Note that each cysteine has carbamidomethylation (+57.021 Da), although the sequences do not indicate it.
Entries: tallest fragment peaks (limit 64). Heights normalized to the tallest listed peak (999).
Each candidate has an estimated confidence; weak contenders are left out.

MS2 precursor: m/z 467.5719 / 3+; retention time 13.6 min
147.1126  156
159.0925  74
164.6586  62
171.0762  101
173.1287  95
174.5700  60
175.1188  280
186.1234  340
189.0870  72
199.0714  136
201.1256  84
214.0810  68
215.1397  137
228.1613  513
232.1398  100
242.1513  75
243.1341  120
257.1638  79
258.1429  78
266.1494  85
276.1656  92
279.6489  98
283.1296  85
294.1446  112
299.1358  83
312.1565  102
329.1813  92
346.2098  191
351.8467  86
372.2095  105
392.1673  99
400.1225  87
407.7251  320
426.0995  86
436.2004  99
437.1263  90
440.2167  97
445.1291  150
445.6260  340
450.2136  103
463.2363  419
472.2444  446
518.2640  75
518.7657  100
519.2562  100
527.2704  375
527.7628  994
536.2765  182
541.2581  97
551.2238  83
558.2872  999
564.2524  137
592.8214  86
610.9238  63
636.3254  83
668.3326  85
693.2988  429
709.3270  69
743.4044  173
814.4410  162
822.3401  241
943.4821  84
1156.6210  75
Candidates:
* ESLQEAGKPDAQK	0.99
PTMs: none
Theoretical neutral mass: 1399.6943 Da
Mass error: -0.3 ppm
Matched intensity: 56%
Backbone bonds with an ion: 9 of 12
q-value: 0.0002
Order taken from the database: G7-K8, P9-D10, A11-Q12
Marked peaks: 147.1126 y1 | 186.1234 internal-GK | 189.0870 a2 | 199.0714 b2-H2O | 242.1513 internal-LQ | 258.1429 y2-NH3 | 279.6489 y5^2 | 312.1565 b3-H2O | 329.1813 y3-NH3 | 346.2098 y3 | 372.2095 y7^2 | 407.7251 y8^2 | 440.2167 b4-H2O | 463.2363 y9-H2O^2 | 472.2444 y9^2 | 519.2562 b10-H2O^2 | 527.2704 y10-H2O^2 | 527.7628 y10-NH3^2 | 536.2765 y10^2 | 541.2581 y5-NH3 | 558.2872 y5 | 592.8214 y11^2 | 636.3254 y12^2 | 743.4044 y7 | 814.4410 y8 | 943.4821 y9

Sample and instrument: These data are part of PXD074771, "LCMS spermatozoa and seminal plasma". Origin (species): Equus caballus. Recorded for this sample: material: spermatozoa (semen pellet). The protease here was trypsin. Fragmentation by HCD; spectra measured on Q Exactive HF.